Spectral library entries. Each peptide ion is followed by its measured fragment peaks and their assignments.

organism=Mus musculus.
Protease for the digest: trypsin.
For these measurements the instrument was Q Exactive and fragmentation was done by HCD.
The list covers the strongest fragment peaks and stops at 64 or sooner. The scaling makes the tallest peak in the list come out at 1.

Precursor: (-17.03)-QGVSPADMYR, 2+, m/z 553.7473
141.101 0.06 [internal-PA-CO]
159.089 0.06
169.097 0.05 [internal-PA]
175.118 0.20 [y1]
219.430 0.05
223.154 0.07
240.132 0.25 [a3]
251.150 0.07
268.128 0.09 [b3]
337.149 0.11 [b4-H2O]
355.160 0.12 [b4]
376.673 0.61 [y6^2+]
420.188 0.07 [y7^2+]
469.221 0.34 [y3]
584.246 0.42 [y4]
600.285 0.06
655.286 0.47 [y5]
742.833 0.06
752.337 1.00 [y6]
839.181 0.06
839.369 0.09 [y7]
Match probability: 0.99

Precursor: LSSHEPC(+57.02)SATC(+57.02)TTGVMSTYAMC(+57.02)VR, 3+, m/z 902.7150
133.042 0.14 [Imm-C(cam)]
133.196 0.03
136.076 0.04 [Imm-Y]
138.054 0.03
175.118 0.16 [y1]
220.714 0.03
242.114 0.04
258.143 0.03 [internal-TGV]
262.084 0.05 [internal-TC(+57.02)]
274.185 0.05 [y2]
345.124 0.04
345.185 0.03
417.189 0.03 [y3-NH3]
425.212 0.04 [b4]
434.215 0.17 [y3]
441.174 0.04
441.702 0.04 [y7-H2O^2+]
499.194 0.04
509.247 0.03
526.261 0.03 [a5]
535.732 0.05 [b10^2+]
554.253 0.36 [b5]
565.259 0.21 [y4]
592.261 0.03
606.737 0.07 [b11-H2O^2+]
636.294 0.43 [y5]
681.276 0.04
690.786 0.05
707.786 0.08 [b13-H2O^2+]
708.301 0.06
727.795 0.15
736.302 0.05 [b14-H2O^2+]
736.802 0.13
745.304 0.04 [b14^2+]
745.804 0.05 [b14^2+ isotope]
785.832 0.08 [b15-H2O^2+]
799.353 0.47 [y6]
811.350 0.05 [b7]
882.381 0.05 [y7-H2O]
898.358 0.06 [b8]
900.397 0.43 [y7]
951.396 0.07 [b9-H2O]
969.412 0.15 [b9]
987.433 0.90 [y8]
987.627 0.05
1052.449 0.14 [b10-H2O]
1070.446 0.13 [b10]
1083.472 0.04
1100.456 0.05 [y9-H2O]
1118.477 1.00 [y9]
1206.171 0.04
1217.535 0.05 [y10]
1218.543 0.08
1274.568 0.41 [y11]
1303.540 0.04
1375.601 0.15 [y12]
1476.662 0.07 [y13]
2165.625 0.05
Match probability: 0.99

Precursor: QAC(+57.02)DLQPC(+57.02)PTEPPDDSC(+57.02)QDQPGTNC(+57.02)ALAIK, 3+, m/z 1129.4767
130.085 0.06 [y1-NH3]
138.054 0.03
147.112 0.13 [y1]
204.085 0.03
258.090 0.16 [internal-PC(+57.02)]
260.196 0.09 [y2]
310.139 0.08 [internal-PPD]
328.149 0.08 [internal-PTE]
331.232 0.16 [y3]
347.100 0.03 [internal-AC(+57.02)D]
360.130 0.03 [b3]
367.125 0.05
389.146 0.03 [internal-C(+57.02)DL]
425.165 0.08 [internal-PPDD]
457.144 0.03 [b4-H2O]
458.131 0.22 [b4-NH3]
460.185 0.03 [internal-AC(+57.02)DL]
475.159 0.05 [b4]
515.352 0.02 [y5]
522.777 0.18 [y10^2+]
543.219 0.05
560.247 0.03 [a5]
567.223 0.07
570.234 0.05 [b5-H2O]
571.214 0.09 [b5-NH3]
585.231 0.23 [internal-PC(+57.02)PTE]
588.246 0.09 [b5]
605.268 0.03
698.283 0.12 [b6-H2O]
714.316 0.03
716.299 0.22 [b6]
785.361 0.07
786.784 0.03
789.426 0.06 [y7]
800.285 0.03
897.303 0.03
898.451 0.03
915.311 0.23
947.502 0.03 [y9]
973.387 0.09 [b8]
995.933 0.02
1026.349 0.03
1035.446 0.12 [y19-NH3^2+]
1043.366 0.21
1043.960 1.00 [y19^2+]
1045.557 0.26
1046.543 0.08
1155.587 0.11 [y11-NH3]
1172.603 0.08 [y11]
1198.523 0.03 [y22-H2O^2+]
1207.528 0.08 [y22^2+]
1265.519 0.02
1282.495 0.09
1287.645 0.07
1288.624 0.02
1300.524 0.19 [b11]
1336.074 0.05 [y24^2+]
1336.572 0.15 [y24^2+ isotope]
1370.519 0.02
1627.595 0.08
1662.738 0.06 [y15]
2069.865 0.03 [y19-NH3]
2086.851 0.09
2087.901 0.11
Match probability: 0.99

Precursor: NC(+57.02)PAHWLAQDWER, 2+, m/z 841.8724
132.076 0.31
141.089 0.03
141.572 0.02
158.092 0.04 [y1-NH3]
159.092 0.03 [Imm-W]
169.804 0.02
172.364 0.03
175.118 0.19 [y1]
247.084 0.05 [a2]
251.763 0.03
258.052 0.03 [b2-NH3]
275.079 0.47 [b2]
278.160 0.05
281.122 0.03
306.154 0.16 [internal-PAH]
324.144 0.05 [internal-HW]
345.546 0.03
367.116 0.03
372.135 0.05 [b3]
417.977 0.03
426.143 0.03 [b4-NH3]
443.170 0.05 [b4]
464.239 0.03
490.238 0.53 [y3]
492.233 0.05 [internal-PAHW]
496.042 0.02
552.233 0.13 [a5]
563.201 0.05 [b5-NH3]
580.232 0.21 [b5]
605.257 0.05 [y4]
620.793 0.42 [y9^2+]
632.625 0.03
656.309 0.04 [y10^2+]
676.363 0.05
696.329 0.04 [y11-NH3^2+]
704.839 0.60 [y11^2+]
733.324 0.10 [y5]
738.310 0.10 [a6]
744.341 0.15
755.830 0.03
766.307 0.13 [b6]
776.335 0.09 [y12-NH3^2+]
784.852 0.12 [y12^2+]
804.360 0.47 [y6]
824.848 0.10
833.365 0.21 [p-NH3^2+]
848.360 0.03
879.386 0.04 [b7]
917.443 0.62 [y7]
919.435 0.05
1103.523 1.00 [y8]
1173.567 0.03
1193.515 0.13 [b10]
1240.585 0.37 [y9]
1241.570 0.20
1311.603 0.12 [y10]
1341.653 0.03
1408.668 0.66 [y11]
Match probability: 0.99

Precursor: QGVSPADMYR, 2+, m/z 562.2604
130.209 0.04
131.813 0.04
140.080 0.04
141.065 0.04
146.617 0.04
159.112 0.05
168.076 0.38 [b2-H2O]
169.060 0.07 [b2-NH3]
169.096 0.05 [internal-PA]
170.852 0.04
175.117 0.24 [y1]
186.086 0.11 [b2]
194.273 0.04
240.133 0.19
267.142 0.10 [b3-H2O]
268.128 0.23 [b3-NH3]
284.123 0.05 [internal-PAD]
285.154 0.23 [b3]
336.166 0.07
355.159 0.20 [b4-NH3]
376.671 0.39 [y6^2+]
420.186 0.05 [y7^2+]
469.220 0.36 [y3]
509.740 0.05
537.053 0.05
546.485 0.05
553.258 0.49 [p-H2O^2+]
584.247 0.24 [y4]
637.298 0.05
655.286 0.29 [y5]
752.337 1.00 [y6]
839.368 0.72 [y7]
938.436 0.28 [y8]
995.454 0.10 [y9]
Match probability: 0.99